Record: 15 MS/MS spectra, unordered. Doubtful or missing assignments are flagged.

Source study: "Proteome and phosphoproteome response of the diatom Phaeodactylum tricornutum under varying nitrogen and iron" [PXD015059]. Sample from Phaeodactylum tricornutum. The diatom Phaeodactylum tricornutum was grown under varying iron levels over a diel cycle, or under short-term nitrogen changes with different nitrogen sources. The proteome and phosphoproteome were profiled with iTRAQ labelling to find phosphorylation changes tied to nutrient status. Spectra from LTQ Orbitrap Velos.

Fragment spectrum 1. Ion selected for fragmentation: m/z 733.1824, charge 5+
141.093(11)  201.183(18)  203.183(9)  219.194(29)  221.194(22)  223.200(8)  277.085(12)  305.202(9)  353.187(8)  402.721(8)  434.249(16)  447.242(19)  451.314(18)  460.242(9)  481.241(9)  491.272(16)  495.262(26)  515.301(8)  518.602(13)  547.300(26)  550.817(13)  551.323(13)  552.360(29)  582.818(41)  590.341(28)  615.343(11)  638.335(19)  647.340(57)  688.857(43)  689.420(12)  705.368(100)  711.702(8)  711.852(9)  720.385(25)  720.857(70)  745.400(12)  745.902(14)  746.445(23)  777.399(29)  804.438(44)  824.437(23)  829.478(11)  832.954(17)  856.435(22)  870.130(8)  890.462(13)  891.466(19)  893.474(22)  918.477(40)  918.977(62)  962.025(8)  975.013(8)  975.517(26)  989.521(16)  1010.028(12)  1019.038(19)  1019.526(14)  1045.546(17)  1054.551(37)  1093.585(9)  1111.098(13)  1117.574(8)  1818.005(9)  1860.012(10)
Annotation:
451.31 y1+
552.36 y2+
689.42 y3+
746.45 y4+
893.47 y5+
447.24 y5++
1093.59 y7+
547.30 y7++
582.82 y8++
647.34 y9++
720.86 y10++
777.40 y11++
518.60 y11+++
856.44 y13++
891.47 y19+++
434.25 b1+
491.27 b2+
590.34 b3+
705.37 b4+
804.44 b5+
918.48 b6+
989.52 b7+
1117.57 b8+
832.95 b10++
890.46 b11++
918.98 b12++
975.52 b13++
1019.04 b14++
1054.55 b15++
1111.10 b16++
829.48 y5-CH4SO+
515.30 y7-CH4SO++
550.82 y8-CH4SO++
615.34 y9-CH4SO++
638.34 y9-H2O++
688.86 y10-CH4SO++
711.85 y10-H2O++
745.40 y11-CH4SO++
824.44 b10-NH3++
1010.03 b14-H2O++
1045.55 b15-H2O++
277.09 M(ox)E internal
720.39 DK(itraq8)DG internal
551.32 y8-CH4SO++ M+1
745.90 y11-CH4SO++ M+1
1019.53 b14++ M+1
Peptide call: (itraq8)-EGVDVNAQDK(itraq8)DGISALM(ox)EASIM(ox)GHTK(itraq8) as its M+1 isotope (99%)
Monoisotopic mass: 3659.8903 Da

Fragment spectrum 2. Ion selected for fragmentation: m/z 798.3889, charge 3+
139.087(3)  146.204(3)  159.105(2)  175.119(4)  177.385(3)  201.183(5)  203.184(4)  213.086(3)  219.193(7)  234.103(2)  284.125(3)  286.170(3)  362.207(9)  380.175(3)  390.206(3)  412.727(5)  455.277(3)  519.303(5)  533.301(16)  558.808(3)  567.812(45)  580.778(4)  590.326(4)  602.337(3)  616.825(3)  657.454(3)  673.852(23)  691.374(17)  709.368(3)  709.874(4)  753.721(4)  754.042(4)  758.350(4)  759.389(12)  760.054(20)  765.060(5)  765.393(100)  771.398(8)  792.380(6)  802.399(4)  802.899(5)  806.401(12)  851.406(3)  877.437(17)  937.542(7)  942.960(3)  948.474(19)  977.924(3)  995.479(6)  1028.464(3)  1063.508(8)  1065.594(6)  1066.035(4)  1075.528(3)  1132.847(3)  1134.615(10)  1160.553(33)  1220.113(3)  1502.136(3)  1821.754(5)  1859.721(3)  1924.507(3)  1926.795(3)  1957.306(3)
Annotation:
175.12 y1+
390.21 y3+
590.33 y5+
691.37 y6+
806.40 y7+
877.44 y8+
948.47 y9+
1063.51 y10+
1160.55 y11+
580.78 y11++
362.21 b3++
412.73 b4++
937.54 b5+
1065.59 b6+
533.30 b6++
758.35 b10++
851.41 b12++
1134.62 b7-H3PO4+
567.81 b7-H3PO4++
673.85 b9-H3PO4++
709.37 b10-H3PO4++
802.40 b12-H3PO4++
765.39 p-H3PO4+++
792.38 p-NH3+++
213.09 PD internal
284.13 PDA internal
709.87 b10-H3PO4++ M+1
802.90 b12-H3PO4++ M+1
Peptide call: (itraq8)-FRDTLQS(ph)PDAADTSLNTR as its M+1 isotope (99%)
Monoisotopic mass: 2391.1374 Da

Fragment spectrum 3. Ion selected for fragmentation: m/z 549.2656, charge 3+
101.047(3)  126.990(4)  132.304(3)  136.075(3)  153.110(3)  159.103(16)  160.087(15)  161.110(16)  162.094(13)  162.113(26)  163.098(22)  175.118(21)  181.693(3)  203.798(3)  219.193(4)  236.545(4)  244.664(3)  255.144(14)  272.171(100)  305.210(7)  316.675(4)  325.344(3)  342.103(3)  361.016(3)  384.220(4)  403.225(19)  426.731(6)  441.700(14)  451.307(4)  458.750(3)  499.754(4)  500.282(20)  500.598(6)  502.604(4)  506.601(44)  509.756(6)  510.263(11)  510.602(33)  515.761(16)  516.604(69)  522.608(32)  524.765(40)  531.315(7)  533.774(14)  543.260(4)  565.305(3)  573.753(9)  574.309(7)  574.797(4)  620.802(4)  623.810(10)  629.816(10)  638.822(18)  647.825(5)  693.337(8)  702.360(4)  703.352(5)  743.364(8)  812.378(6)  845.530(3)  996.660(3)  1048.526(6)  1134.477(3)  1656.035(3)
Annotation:
175.12 y1+
272.17 y2+
500.28 y4+
743.36 y7+
573.75 b8++
255.14 y2-NH3+
812.38 y8-H3PO4+
531.32 b2-NH3+
403.23 b5-H3PO4++
1048.53 b8-H3PO4+
524.77 b8-H3PO4++
638.82 b10-H3PO4++
516.60 p-H3PO4+++
543.26 p-H2O+++
305.21 tag ion
Peptide call: (itraq8)-SRTSS(ph)GADVEPR (80%); (itraq8)-SRTS(ph)SGADVEPR (10%)
The doubt is over which residue is modified.

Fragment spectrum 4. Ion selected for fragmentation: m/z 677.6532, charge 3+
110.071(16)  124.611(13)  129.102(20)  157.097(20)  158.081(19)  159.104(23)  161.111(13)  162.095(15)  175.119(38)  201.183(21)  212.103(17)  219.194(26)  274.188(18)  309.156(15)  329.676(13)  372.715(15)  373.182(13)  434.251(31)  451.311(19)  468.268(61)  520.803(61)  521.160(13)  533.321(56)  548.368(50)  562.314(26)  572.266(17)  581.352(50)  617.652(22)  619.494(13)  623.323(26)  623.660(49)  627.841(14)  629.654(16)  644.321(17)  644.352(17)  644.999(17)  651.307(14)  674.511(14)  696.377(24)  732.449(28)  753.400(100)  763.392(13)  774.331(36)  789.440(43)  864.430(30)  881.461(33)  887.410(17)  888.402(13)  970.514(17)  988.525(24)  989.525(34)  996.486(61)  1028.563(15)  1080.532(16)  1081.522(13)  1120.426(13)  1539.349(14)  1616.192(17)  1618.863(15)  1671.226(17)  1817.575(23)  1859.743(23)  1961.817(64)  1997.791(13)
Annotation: no assignments
Peptide call: unknown

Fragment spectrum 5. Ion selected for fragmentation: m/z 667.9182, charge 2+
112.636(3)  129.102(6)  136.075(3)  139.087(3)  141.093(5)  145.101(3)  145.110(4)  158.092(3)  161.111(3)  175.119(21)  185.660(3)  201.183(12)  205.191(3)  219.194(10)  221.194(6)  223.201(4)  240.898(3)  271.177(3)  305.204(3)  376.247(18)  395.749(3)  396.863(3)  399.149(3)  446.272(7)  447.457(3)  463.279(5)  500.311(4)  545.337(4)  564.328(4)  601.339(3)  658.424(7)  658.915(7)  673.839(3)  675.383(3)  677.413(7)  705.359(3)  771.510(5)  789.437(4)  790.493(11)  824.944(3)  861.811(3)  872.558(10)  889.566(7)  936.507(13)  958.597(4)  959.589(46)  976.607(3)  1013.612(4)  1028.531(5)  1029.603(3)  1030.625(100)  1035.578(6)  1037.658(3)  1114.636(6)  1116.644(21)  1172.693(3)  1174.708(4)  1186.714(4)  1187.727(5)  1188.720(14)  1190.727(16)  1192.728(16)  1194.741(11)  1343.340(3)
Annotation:
175.12 y1+
446.27 y4+
545.34 y5+
658.42 y6+
771.51 y7+
872.56 y8+
959.59 y9+
376.25 b1+
463.28 b2+
564.33 b3+
677.41 b4+
790.49 b5+
889.57 b6+
976.61 b7+
158.09 y1-NH3+
271.18 y2-NH3+
958.60 b7-H2O+
658.92 p-H2O++
Peptide call: (itraq8)-ASTLLVSALR (99%)
Monoisotopic mass: 1333.8236 Da

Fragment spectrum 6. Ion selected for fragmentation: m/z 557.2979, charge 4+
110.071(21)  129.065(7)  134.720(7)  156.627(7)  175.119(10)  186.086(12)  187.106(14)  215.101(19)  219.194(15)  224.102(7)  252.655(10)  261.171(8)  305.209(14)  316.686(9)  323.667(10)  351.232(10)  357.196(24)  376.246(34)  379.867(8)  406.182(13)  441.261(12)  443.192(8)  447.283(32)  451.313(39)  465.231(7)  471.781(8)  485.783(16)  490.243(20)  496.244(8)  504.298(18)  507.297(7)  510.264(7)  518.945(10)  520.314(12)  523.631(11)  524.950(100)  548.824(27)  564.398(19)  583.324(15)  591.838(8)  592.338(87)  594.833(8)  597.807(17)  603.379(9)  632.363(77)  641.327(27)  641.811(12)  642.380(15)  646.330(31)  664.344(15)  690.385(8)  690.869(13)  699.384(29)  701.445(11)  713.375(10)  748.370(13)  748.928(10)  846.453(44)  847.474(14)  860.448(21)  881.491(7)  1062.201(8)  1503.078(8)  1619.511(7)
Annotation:
451.31 y1+
564.40 y2+
701.45 y3+
351.23 y3++
379.87 y7+++
597.81 y8++
641.33 y9++
748.37 y11++
376.25 b1+
447.28 b2+
504.30 b3+
632.36 b4+
846.45 b6+
471.78 y6-H3PO4++
520.31 y7-H3PO4++
548.82 y8-H3PO4++
592.34 y9-H3PO4++
699.38 y11-H3PO4++
129.07 AG internal
186.09 GQ internal
187.11 VS internal
215.10 VD internal
110.07 imm(H)
305.21 tag ion
Peptide call: (itraq8)-AAGQVDVSGPS(ph)TAHIK(itraq8) (60%); (itraq8)-AAGQVDVSGPST(ph)AHIK(itraq8) (40%)
The doubt is over which residue is modified.

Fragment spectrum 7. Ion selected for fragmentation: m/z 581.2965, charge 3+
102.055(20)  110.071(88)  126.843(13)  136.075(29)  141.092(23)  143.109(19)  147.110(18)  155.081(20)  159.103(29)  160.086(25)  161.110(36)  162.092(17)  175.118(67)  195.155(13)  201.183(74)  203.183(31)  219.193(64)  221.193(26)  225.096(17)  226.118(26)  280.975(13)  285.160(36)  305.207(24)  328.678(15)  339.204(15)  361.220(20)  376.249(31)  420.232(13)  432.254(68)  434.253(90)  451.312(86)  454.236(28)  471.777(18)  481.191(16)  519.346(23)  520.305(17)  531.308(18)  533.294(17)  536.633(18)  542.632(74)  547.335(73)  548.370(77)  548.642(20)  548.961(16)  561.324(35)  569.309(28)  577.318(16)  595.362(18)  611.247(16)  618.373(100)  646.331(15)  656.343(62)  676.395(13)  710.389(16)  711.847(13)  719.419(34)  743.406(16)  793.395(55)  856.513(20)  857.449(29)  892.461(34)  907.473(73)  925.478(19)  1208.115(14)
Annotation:
175.12 y1+
361.22 y3+
432.25 y4+
569.31 y5+
285.16 y5++
656.34 y6+
328.68 y6++
434.25 b1+
547.34 b2+
618.37 b3+
719.42 b4+
925.48 y9-H3PO4+
519.35 a2+
548.64 p-H3PO4+++
102.06 imm(E)
110.07 imm(H)
305.21 tag ion
Peptide call: (itraq8)-ELATSS(ph)ISHASVR (50%); (itraq8)-ELATS(ph)SISHASVR (45%)
The doubt is over which residue is modified.

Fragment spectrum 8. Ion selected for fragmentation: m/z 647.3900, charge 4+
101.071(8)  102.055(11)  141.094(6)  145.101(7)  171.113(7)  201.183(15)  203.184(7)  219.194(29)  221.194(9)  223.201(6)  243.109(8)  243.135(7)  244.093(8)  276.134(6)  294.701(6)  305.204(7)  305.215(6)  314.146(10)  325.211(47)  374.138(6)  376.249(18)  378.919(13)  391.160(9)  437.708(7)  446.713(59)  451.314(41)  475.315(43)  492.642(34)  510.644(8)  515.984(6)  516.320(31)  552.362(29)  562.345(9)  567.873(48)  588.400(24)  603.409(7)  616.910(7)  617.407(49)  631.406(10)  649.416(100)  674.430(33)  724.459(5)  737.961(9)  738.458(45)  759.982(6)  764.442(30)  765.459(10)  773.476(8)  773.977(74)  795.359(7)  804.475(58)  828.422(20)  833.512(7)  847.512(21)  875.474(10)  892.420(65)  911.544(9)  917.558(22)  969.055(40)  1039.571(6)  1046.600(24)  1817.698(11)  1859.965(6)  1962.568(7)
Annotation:
451.31 y1+
552.36 y2+
649.42 y3+
325.21 y3++
764.44 y4+
1039.57 y6+
376.25 b1+
475.32 b2+
588.40 b3+
567.87 b5++
617.41 b6++
674.43 b7++
738.46 b8++
773.98 b9++
847.51 b10++
911.54 b11++
969.06 b12++
631.41 y3-H2O+
875.47 y5-NH3+
765.46 b9-NH3++
243.11 NQ internal
244.09 QD internal
276.13 FQ internal
314.15 NQA internal
391.16 FQD internal
101.07 imm(Q)
305.22 tag ion
Peptide call: (itraq8)-AVINK(itraq8)VNQAFQDPTK(itraq8) as its M+1 isotope (99%)
Monoisotopic mass: 2584.5105 Da

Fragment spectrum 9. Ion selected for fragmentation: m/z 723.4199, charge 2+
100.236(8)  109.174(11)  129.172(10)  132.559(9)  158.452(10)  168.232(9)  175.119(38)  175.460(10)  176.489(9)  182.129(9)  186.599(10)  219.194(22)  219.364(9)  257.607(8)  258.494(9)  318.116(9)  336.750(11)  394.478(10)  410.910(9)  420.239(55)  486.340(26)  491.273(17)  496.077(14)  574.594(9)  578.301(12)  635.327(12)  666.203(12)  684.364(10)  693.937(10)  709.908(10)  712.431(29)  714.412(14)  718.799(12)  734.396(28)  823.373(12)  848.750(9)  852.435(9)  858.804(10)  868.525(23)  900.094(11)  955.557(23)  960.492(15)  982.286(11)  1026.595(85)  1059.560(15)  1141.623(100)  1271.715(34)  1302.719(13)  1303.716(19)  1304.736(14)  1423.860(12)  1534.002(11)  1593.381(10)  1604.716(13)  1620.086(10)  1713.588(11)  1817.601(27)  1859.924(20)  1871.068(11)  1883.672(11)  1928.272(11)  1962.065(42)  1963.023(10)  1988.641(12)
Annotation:
175.12 y1+
486.34 y4+
712.43 y6+
868.53 y8+
955.56 y9+
1026.60 y10+
420.24 b1+
491.27 b2+
578.30 b3+
635.33 b4+
734.40 b5+
960.49 b7+
1059.56 b8+
1271.72 b10+
714.41 p-H2O++
Peptide call: (itraq8)-DASGVPEVLVR (99%)
Monoisotopic mass: 1444.8192 Da

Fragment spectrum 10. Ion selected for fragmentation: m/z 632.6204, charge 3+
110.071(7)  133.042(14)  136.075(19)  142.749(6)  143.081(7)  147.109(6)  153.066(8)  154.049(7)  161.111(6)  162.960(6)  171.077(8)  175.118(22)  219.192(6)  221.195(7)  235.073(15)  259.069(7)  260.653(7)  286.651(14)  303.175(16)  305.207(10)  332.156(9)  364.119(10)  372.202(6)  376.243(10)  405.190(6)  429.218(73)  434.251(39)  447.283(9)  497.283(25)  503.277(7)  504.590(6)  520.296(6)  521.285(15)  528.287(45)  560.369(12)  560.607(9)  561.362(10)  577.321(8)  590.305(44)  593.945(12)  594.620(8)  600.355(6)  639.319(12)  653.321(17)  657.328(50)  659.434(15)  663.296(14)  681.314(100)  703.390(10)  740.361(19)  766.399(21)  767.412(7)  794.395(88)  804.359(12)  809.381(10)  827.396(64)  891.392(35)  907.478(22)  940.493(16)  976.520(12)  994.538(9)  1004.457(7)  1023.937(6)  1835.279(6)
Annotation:
175.12 y1+
303.18 y2+
434.25 b1+
521.29 b2+
681.31 b3+
794.40 b4+
907.48 b5+
372.20 y3-H3PO4+
429.22 y4-H3PO4+
528.29 y5-H3PO4+
657.33 y6-H3PO4+
804.36 y7-H3PO4+
891.39 y8-H3PO4+
503.28 b2-H2O+
663.30 b3-H2O+
653.32 a3+
766.40 a4+
235.07 SM(ox) internal
364.12 SM(ox)E internal
133.04 imm(C(cam))
305.21 tag ion
767.41 a4+ M+1
Peptide call: (itraq8)-ESC(cam)LLSM(ox)EVGS(ph)QR (99%)
Monoisotopic mass: 1894.8473 Da

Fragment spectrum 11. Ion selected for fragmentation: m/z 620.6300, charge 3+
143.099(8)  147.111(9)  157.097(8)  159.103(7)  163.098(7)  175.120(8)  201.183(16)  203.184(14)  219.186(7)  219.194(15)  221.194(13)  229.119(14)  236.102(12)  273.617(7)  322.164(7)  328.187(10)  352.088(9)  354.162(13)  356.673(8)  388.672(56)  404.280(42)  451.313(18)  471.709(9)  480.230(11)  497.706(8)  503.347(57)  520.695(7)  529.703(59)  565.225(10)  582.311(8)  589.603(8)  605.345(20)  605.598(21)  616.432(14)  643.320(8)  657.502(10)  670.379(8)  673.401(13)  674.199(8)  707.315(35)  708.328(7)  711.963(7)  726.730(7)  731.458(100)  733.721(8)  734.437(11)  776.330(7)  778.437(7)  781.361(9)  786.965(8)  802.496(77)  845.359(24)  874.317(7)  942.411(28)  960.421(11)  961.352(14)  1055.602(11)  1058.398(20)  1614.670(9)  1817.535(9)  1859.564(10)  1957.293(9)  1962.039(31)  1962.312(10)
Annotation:
175.12 y1+
707.32 y6+
354.16 y6++
874.32 y7+
961.35 y8+
1058.40 y9+
529.70 y9++
565.23 y10++
404.28 b1+
503.35 b2+
616.43 b3+
731.46 b4+
802.50 b5+
643.32 y6-CH4SO+
322.16 y6-CH4SO++
776.33 y7-H3PO4+
388.67 y7-H3PO4++
960.42 y9-H3PO4+
497.71 y9-CH4SO++
520.70 y9-H2O++
1055.60 b8-H3PO4+
229.12 ID internal
328.19 VID internal
352.09 PSS(ph) internal
708.33 y6+ M+1
Peptide call: (itraq8)-VVIDAPSS(ph)PSNSM(ox)R (95%)
Monoisotopic mass: 1858.8803 Da

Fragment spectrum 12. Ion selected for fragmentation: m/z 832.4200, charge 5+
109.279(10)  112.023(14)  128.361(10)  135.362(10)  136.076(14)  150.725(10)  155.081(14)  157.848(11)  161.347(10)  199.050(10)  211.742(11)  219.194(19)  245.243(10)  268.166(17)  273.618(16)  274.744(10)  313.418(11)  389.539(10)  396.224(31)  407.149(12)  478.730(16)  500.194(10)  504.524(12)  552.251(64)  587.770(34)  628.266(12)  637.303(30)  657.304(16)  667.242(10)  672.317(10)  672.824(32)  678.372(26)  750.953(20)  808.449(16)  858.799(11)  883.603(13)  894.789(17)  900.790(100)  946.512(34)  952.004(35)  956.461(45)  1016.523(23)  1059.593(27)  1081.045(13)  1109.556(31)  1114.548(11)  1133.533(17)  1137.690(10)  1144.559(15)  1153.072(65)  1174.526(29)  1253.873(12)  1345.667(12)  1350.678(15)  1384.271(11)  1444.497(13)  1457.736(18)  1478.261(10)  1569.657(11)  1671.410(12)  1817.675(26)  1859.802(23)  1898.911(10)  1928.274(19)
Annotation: no assignments
Peptide call: no confident match

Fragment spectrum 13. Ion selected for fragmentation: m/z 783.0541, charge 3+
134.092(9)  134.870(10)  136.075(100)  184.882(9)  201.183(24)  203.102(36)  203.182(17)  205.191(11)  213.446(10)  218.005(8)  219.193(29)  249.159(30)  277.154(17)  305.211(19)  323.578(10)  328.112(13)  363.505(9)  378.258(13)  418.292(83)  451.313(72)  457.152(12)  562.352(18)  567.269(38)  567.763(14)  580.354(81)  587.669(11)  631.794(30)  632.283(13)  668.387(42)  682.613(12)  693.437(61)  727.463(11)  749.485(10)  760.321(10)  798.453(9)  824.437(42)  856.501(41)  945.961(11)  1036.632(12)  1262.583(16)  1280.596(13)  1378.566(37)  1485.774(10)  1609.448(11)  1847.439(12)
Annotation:
451.31 y1+
580.35 y2+
693.44 y3+
856.50 y4+
418.29 b1+
668.39 b3+
1378.57 b9+
562.35 y2-H2O+
824.44 b5-H3PO4+
249.16 LY-CO internal
277.15 LY internal
328.11 PDD internal
457.15 PDDE internal
136.08 imm(Y)
305.21 tag ion
Peptide call: (itraq8)-IYSSS(ph)PDDELYLEK(itraq8) (80%); (itraq8)-IYSS(ph)SPDDELYLEK(itraq8) (15%)
The doubt is over which residue is modified.

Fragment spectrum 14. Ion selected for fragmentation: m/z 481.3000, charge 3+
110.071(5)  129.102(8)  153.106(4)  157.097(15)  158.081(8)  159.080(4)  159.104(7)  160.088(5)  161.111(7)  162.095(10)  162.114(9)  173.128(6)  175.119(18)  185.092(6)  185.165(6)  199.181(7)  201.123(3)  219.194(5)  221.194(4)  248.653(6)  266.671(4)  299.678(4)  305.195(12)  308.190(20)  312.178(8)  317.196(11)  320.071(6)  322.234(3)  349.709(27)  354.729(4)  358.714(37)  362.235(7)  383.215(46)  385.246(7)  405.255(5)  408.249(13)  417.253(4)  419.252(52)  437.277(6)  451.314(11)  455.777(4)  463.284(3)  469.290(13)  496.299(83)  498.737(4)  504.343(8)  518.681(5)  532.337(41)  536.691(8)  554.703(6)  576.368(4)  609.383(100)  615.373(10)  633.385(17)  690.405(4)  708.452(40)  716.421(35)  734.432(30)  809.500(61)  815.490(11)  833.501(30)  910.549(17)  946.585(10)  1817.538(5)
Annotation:
175.12 y1+
312.18 y2+
383.22 y3+
496.30 y4+
248.65 y4++
609.38 y5+
305.20 y5++
708.45 y6+
354.73 y6++
809.50 y7+
405.26 y7++
910.55 y8+
455.78 y8++
419.25 b1+
532.34 b2+
633.39 b3+
734.43 b4+
833.50 b5+
946.59 b6+
615.37 b3-H2O+
716.42 b4-H2O+
815.49 b5-H2O+
504.34 a2+
173.13 TV-CO internal
201.12 TV internal
110.07 imm(H)
Peptide call: (itraq8)-NITTVIIAHR (99%)
Monoisotopic mass: 1440.8720 Da

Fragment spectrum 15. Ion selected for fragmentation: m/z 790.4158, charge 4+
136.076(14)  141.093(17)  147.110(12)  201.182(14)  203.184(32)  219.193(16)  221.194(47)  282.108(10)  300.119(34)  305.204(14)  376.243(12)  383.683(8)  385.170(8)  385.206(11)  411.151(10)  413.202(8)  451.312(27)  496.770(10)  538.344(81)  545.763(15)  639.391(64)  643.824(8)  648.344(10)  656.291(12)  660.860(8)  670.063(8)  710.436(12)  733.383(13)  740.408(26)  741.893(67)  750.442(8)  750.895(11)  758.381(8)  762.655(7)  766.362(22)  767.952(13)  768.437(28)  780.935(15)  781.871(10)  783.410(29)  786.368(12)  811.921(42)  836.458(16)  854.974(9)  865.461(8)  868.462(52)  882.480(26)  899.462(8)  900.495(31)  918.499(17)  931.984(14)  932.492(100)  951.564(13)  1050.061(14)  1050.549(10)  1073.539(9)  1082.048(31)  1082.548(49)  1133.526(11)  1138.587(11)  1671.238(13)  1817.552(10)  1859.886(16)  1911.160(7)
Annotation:
451.31 y1+
538.34 y2+
639.39 y3+
768.44 y4+
882.48 y5+
376.24 b1+
766.36 b4+
1133.53 b7+
783.41 b8++
811.92 b9++
868.46 b10++
932.49 b11++
1082.05 b14++
1138.59 b15++
865.46 y5-NH3+
1073.54 b14-NH3++
282.11 PSD-H2O internal
300.12 PSD internal
413.20 PSDI internal
656.29 PSDINE internal
136.08 imm(Y)
1082.55 b14++ M+1
Peptide call: (itraq8)-AM(ox)ENFGYK(itraq8)GIQPSDINETSK(itraq8) as its M+1 isotope (98%)
Monoisotopic mass: 3156.6529 Da